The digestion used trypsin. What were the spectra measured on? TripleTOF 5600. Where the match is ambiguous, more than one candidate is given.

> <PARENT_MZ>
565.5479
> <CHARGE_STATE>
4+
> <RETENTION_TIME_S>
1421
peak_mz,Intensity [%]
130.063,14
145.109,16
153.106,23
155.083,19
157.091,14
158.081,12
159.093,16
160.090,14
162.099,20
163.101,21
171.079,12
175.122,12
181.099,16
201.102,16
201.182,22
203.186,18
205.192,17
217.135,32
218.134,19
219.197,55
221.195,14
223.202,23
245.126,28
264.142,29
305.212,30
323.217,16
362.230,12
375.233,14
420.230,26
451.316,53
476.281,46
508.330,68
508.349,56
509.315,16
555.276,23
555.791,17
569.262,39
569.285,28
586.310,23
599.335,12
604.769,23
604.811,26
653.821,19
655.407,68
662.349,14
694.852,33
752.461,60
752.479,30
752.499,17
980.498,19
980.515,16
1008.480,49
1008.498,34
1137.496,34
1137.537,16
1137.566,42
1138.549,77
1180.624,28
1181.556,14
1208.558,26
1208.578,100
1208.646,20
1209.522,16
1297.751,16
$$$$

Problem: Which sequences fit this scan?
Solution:
1. (itraq8)-DRESSEEAPTTPFGK(itraq8) (0.99)

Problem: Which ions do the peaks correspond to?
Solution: whole tag at 305.212, y1 at 451.316, y2 at 508.349, b7^2 at 569.262, y3 at 655.407, y4 at 752.461, a6 at 980.498, b6 at 1008.498, b7 at 1137.537, b8 at 1208.578

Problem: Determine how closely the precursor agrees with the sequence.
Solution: Using the theoretical m/z of 565.5483, one obtains an error of -0.7 ppm.

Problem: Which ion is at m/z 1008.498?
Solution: m/z 1008.498 = b6; the first 6 residues (DRESSE), charge 1+.